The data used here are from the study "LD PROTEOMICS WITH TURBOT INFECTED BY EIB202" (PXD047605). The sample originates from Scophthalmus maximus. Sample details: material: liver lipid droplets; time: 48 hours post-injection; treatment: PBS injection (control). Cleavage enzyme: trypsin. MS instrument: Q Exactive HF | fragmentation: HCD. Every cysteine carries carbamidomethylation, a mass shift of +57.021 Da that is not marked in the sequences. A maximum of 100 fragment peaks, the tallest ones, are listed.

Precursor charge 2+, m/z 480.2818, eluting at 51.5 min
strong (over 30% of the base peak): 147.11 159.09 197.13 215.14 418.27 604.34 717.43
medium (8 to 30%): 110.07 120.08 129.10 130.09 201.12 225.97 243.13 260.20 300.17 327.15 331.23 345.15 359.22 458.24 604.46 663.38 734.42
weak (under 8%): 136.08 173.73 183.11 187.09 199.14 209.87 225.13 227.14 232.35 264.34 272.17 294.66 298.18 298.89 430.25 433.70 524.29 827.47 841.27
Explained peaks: y(1) +K = 147.11, y(2) +L = 260.20, y(3) +A = 331.23, y(4) +S = 418.27, y(5) +W = 604.34, y(6) +L = 717.43, y(6)(2+) = 359.22, b(2) +EL = 243.13, y(1)-H2O = 129.10, y(1)-NH3 = 130.09, y(4)-NH3(2+) = 201.12, b(2)-H2O = 225.13, b(4)-H2O = 524.29, a(2) = 215.14, LW internal = 300.17, WSA internal = 345.15, LWSA internal = 458.24, immonium W = 159.09
Proposed peptides:
  ELLWSALK (confidence 99%)
Precursor mass error: +0.3 ppm | Neutral mass: 958.549 Da | Order not fixed by the main ion series: E1-L2